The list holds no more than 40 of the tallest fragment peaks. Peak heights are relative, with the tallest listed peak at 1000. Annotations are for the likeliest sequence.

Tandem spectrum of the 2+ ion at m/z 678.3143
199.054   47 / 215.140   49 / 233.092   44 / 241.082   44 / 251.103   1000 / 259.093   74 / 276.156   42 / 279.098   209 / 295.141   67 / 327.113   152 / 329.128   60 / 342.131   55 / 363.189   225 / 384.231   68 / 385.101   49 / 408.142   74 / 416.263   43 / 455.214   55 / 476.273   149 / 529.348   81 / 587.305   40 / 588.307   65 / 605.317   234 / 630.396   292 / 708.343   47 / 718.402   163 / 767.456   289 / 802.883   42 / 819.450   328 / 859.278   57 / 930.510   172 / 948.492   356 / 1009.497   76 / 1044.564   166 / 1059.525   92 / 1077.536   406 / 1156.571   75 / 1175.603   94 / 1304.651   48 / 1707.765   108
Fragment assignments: {"215.140": "internal TI", "241.082": "internal EE-H2O", "251.103": "a2+", "259.093": "internal EE", "276.156": "y2+", "279.098": "b2+", "363.189": "y3+", "408.142": "b3+", "476.273": "y4+", "587.305": "y5-H2O+", "605.317": "y5+", "718.402": "y6+", "819.450": "y7+", "948.492": "y8+", "1059.525": "y9-H2O+", "1077.536": "y9+"}
Assignment: DYEETIEISEK [99%]
PTMs: none
Formula: C58H90N12O25
Monoisotopic mass: 1354.6140 Da
Precursor mass error: +0.0 ppm
Matched intensity: 61%
Backbone bonds with an ion: 8 of 10
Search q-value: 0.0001
Protein's organism: Saccharomyces cerevisiae
Measured neutral mass: 1354.614 Da

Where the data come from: The analysed material came from Saccharomyces cerevisiae. Sample details: material: affinity pull-down eluate. Proteins were digested with trypsin. The data come from Orbitrap Fusion Lumos. Fragments with a clear isotope pattern were recalculated as singly charged ions.